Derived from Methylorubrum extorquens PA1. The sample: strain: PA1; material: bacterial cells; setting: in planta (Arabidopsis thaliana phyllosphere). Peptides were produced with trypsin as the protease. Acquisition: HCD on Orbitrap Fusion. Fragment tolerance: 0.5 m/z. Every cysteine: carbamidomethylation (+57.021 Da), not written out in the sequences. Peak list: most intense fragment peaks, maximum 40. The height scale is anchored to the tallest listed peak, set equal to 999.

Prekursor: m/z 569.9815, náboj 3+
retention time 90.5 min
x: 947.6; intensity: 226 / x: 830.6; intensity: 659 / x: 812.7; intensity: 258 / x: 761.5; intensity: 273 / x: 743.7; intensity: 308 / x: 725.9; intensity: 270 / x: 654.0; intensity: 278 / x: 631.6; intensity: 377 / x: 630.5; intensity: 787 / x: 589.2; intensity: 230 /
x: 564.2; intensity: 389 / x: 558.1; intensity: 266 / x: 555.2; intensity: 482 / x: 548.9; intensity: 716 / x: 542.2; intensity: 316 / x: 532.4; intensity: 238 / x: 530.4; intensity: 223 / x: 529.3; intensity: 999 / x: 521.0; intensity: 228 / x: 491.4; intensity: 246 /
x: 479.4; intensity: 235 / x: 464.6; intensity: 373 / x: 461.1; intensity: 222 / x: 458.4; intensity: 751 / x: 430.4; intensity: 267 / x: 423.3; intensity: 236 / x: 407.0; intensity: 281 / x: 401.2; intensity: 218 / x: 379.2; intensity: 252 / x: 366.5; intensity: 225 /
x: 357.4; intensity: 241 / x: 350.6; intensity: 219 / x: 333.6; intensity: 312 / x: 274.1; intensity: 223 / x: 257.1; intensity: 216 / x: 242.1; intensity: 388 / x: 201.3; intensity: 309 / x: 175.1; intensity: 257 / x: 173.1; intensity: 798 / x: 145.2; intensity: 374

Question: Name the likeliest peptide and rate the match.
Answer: {"TASLGYDAVSLTAALVR": "99%"}

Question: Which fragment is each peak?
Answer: 175.1 (y1), 274.1 (y2), 458.4 (y4), 529.3 (y5), 630.5 (y6), 743.7 (y7), 830.6 (y8), 173.1 (b2), 430.4 (b5), 407.0 (y8-H2O(2+)), 242.1 (b3-H2O), 761.5 (b8-H2O), 145.2 (a2), 564.2 (precursor-H2O(3+)), 530.4 (y5+i), 631.6 (y6+i)

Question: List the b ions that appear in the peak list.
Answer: b2 and b5.

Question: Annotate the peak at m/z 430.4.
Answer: The peak at m/z 430.4 belongs to b5, i.e. the first 5 residues (TASLG), charge 1+.

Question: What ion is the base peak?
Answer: m/z 529.3 corresponds to y5, i.e. the last 5 residues (AALVR), charge 1+.